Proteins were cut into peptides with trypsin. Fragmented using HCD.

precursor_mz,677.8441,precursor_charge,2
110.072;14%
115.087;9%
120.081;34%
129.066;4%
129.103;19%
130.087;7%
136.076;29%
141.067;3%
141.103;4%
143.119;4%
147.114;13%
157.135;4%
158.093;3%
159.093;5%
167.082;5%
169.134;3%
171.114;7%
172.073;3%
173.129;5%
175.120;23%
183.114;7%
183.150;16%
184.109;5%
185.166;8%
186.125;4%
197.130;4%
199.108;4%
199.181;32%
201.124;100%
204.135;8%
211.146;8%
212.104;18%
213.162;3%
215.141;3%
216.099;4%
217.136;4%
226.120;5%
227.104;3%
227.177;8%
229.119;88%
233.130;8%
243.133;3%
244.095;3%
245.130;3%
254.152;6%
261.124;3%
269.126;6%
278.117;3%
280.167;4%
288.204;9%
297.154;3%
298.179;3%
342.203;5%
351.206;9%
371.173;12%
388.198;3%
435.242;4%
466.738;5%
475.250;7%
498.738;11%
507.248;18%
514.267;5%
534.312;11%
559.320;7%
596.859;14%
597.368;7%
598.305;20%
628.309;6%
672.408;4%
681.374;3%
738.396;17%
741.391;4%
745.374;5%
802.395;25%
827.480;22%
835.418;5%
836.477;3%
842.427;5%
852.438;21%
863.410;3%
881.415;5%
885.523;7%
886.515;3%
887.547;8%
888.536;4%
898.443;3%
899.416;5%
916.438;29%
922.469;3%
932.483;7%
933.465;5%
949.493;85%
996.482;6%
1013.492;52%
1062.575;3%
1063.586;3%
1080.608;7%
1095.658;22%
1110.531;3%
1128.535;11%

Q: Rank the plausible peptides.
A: DLIPNGFYM[Oxidation]LR
Estimated probability: 0.99

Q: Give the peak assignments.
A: immonium F = 120.081, immonium Y = 136.076, y1-NH3 = 158.093, internal-NG = 172.073, y1 = 175.120, internal-IP-CO = 183.150, internal-PN-CO = 184.109, internal-LI-CO = 199.181, a2 = 201.124, internal-IP = 211.146, internal-PN = 212.104, internal-LI = 227.177, b2 = 229.119, internal-PNG = 269.126, y2 = 288.204, b3 = 342.203, y3 = 435.242, y8-CH4SO++ = 475.250, y8-NH3++ = 498.738, y8++ = 507.248, y4 = 598.305, y5-CH4SO = 681.374, y6-CH4SO = 738.396, y5 = 745.374, y6 = 802.395, y7-CH4SO = 852.438, y7-NH3 = 899.416, y7 = 916.438, y8-CH4SO = 949.493, y8 = 1013.492, y9-CH4SO = 1062.575, y9-CH4SO iso1 = 1063.586

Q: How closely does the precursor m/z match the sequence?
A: The theoretical value, m/z 677.8448, yields a relative error of -1.1 ppm.

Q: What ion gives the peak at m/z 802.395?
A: Peak at m/z 802.395, assigned y6: the last 6 residues (GFYMLR), charge 1+.